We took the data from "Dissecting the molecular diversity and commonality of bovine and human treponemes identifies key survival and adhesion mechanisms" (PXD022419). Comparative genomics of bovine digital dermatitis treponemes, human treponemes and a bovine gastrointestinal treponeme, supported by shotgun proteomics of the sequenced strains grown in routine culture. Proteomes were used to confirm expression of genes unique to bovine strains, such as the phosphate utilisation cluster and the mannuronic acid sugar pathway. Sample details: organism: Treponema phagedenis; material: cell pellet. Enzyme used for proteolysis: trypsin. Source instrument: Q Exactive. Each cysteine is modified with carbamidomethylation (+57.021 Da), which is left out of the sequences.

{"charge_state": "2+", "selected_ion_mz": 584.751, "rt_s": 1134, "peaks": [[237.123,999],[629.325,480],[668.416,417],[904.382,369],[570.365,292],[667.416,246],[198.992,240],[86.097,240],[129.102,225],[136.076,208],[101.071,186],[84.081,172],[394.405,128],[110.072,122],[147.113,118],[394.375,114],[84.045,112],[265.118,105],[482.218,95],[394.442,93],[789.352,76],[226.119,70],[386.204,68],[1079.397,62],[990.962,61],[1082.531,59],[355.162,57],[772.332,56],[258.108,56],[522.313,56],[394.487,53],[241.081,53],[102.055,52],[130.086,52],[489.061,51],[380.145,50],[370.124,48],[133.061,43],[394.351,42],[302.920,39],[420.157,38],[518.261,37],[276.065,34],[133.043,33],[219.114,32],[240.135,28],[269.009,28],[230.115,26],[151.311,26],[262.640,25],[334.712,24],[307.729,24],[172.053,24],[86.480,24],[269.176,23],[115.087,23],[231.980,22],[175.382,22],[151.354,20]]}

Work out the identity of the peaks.
- 147.113: y1 +K
- 629.325: y5
- 789.352: y6 +C
- 904.382: y7 +D
- 265.118: b2 +TY
- 380.145: b3 +D
- 129.102: y1-H2O
- 130.086: y1-NH3
- 386.204: y3-H2O
- 772.332: y6-NH3
- 237.123: a2
- 355.162: internal-PQE
- 84.045: Imm-E-H2O
- 84.081: Imm-K-NH3
- 101.071: Imm-Q
- 102.055: Imm-E
- 133.043: Imm-C(cam)
- 136.076: Imm-Y

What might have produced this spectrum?
TYDCPQEQK
Match confidence: near certain, 99%
Other candidates: none close